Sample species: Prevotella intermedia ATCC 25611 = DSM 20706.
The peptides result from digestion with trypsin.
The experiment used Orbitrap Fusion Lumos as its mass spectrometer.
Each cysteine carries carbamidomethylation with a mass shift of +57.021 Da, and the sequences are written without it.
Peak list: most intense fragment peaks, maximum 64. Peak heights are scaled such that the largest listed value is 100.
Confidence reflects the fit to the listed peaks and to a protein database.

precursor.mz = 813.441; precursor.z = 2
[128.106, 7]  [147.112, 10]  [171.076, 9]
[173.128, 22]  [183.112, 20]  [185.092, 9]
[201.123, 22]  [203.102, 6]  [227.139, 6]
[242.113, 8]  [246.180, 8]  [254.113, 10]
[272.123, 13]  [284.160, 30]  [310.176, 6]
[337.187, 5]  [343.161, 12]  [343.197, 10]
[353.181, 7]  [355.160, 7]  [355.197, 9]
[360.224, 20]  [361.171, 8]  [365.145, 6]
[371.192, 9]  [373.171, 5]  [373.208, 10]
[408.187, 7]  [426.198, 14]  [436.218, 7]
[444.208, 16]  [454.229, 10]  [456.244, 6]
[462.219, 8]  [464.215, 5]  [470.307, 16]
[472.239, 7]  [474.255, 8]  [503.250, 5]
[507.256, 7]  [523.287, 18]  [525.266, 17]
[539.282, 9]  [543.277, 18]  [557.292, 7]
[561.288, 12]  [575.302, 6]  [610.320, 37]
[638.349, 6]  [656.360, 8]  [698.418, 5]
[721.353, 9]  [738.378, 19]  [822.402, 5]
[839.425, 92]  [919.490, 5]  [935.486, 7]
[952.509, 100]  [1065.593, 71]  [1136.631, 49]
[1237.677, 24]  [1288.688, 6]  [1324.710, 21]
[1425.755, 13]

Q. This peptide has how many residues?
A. The peptide is 15 residues long.

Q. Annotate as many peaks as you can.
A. 147.112 y_1; 246.180 y_2; 360.224 y_3; 523.287 y_4; 610.320 y_5; 738.378 y_6; 839.425 y_7; 952.509 y_8; 1065.593 y_9; 1136.631 y_10; 1237.677 y_11; 1324.710 y_12; 1425.755 y_13; 201.123 b_2; 561.288 b_6; 343.197 y_3-NH3; 721.353 y_6-NH3; 822.402 y_7-NH3; 935.486 y_8-NH3; 183.112 b_2-H2O; 284.160 b_3-H2O; 371.192 b_4-H2O; 472.239 b_5-H2O; 543.277 b_6-H2O; 656.360 b_7-H2O; 173.128 a_2; 185.092 internal TT-H2O; 203.102 internal TT; 361.171 internal TSTA; 365.145 internal SYN; 373.208 internal STAI; 464.215 internal SYNV

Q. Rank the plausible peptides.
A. VTTSTAIITQSYNVK (prob. 0.99)

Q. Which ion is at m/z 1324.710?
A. m/z 1324.710: y_12, the last 12 residues (STAIITQSYNVK), charge 1+.

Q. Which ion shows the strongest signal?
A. What appears at m/z 952.509 is y_8, namely the last 8 residues (ITQSYNVK), charge 1+.